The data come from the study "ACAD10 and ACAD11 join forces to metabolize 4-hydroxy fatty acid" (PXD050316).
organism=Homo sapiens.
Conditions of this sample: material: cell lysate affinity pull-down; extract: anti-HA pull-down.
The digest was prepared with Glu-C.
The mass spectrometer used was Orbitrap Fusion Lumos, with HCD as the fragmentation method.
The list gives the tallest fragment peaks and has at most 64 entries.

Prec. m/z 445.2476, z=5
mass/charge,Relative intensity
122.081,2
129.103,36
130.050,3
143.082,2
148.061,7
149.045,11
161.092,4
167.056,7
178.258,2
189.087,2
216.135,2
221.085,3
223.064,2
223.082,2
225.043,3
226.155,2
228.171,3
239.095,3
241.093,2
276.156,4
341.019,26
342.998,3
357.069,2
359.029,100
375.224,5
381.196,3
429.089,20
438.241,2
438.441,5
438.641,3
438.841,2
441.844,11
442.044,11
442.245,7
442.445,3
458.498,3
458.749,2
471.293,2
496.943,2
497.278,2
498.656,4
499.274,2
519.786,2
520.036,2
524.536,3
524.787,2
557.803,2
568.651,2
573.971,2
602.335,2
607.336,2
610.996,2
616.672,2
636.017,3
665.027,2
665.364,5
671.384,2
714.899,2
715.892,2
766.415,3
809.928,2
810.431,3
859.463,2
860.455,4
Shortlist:
#1 KTSTTSKGKAKRDKASGDVKE: 0.90
Theoretical neutral mass: 2221.2026 Da
Explained intensity: 19%
Bonds covered: 8 of 20
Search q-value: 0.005
From protein: Treacle protein (TCOF1, Q13428)
Location: 1381-1401
Organism: Homo sapiens
Precursor neutral mass: 2221.202 Da
Peak labels: 130.050 [y1-H2O], 148.061 [y1], 276.156 [y2], 375.224 [y3], 441.844 [parent-NH3^5], 442.044 [parent-NH3^5+i], 442.245 [parent-NH3^5+2i], 442.445 [parent-NH3^5+3i], 496.943 [y14^3], 497.278 [y14^3+i], 568.651 [y16^3], 602.335 [y17^3], 616.672 [b18^3], 636.017 [y18^3], 665.027 [y19^3], 665.364 [y19^3+i]